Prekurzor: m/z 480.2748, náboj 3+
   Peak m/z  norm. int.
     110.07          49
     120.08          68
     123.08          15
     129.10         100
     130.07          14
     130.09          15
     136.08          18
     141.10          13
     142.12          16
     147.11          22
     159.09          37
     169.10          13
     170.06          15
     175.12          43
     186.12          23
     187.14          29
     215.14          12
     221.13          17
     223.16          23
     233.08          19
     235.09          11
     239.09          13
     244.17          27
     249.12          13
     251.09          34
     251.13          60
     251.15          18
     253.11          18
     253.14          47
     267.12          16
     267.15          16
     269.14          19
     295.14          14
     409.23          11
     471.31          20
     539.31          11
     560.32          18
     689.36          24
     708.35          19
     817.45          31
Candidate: LTFFIKEGEKAR
Estimated probability: 99%
Close rivals: none
Modified residues: none
Calculated monoisotopic mass: 1437.7980 Da
Backbone bonds with an ion: 6 of 11
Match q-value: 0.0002
From protein: Outer membrane protein assembly factor BamA (NITMOv2_3540, A0A0K2GH52)
Location: 184-195
Taxon: Nitrospira moscoviensis
Order not fixed by the main ion series: L1-T2, F4-I5, G8-A11
Identified fragments: 120.08 (imm(F)) | 175.12 (y1) | 817.45 (y7) | 187.14 (a2) | 689.36 (y6) | 560.32 (y5) | 215.14 (b2) | 409.23 (y7^2+) | 539.31 (y9^2+)

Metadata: The sample analysed here came from Nitrospira moscoviensis. Conditions of this sample: strain: M-1; genome: NZ_CP011801.1; material: cells; medium: NOB mineral salts medium with nitrite; setting: membrane bioreactor, steady state; extract: membrane protein fraction (DDM solubilised). Cleavage enzyme: trypsin. Source instrument: Q Exactive.